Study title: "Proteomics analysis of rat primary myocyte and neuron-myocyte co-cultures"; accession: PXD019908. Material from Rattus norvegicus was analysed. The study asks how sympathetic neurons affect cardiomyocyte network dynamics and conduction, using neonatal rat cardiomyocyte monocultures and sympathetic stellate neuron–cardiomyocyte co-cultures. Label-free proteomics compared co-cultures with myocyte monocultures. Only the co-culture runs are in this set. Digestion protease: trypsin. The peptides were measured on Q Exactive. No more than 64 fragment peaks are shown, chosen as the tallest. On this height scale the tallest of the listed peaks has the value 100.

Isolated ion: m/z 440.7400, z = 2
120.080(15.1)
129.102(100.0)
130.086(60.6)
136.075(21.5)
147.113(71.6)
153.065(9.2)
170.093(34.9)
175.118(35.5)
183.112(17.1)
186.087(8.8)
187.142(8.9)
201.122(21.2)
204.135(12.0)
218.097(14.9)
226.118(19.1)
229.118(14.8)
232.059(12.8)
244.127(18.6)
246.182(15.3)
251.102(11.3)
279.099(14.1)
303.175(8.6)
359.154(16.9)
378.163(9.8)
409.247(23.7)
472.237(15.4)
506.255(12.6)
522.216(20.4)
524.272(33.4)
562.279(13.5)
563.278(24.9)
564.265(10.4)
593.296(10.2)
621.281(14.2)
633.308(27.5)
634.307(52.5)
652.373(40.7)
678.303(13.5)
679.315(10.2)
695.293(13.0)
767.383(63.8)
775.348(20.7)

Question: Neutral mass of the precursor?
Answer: 879.465 Da, found by subtracting 1.00728 from the m/z and multiplying the difference by 2.

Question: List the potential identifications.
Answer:
#1 LDKDYVK, confident, 99%

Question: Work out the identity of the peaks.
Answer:
mz,ion
147.113,y1
246.182,y2
409.247,y3
524.272,y4
652.373,y5
767.383,y6
229.118,b2
472.237,b4
129.102,y1-18
130.086,y1-17
506.255,y4-18
201.122,a2
359.154,DKD internal
378.163,DYV internal
522.216,DKDY internal
136.075,Imm-Y

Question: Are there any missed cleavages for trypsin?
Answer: The sequence shows 1: after K3.

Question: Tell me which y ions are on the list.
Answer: y1, y2, y3, y4, y5 and y6.

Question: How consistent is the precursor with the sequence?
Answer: We calculate m/z 440.7424, so the error is -5.4 ppm.

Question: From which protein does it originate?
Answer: Sphingosine-1-phosphate lyase 1 (Sgpl1, Q8CHN6), residues 108 to 114.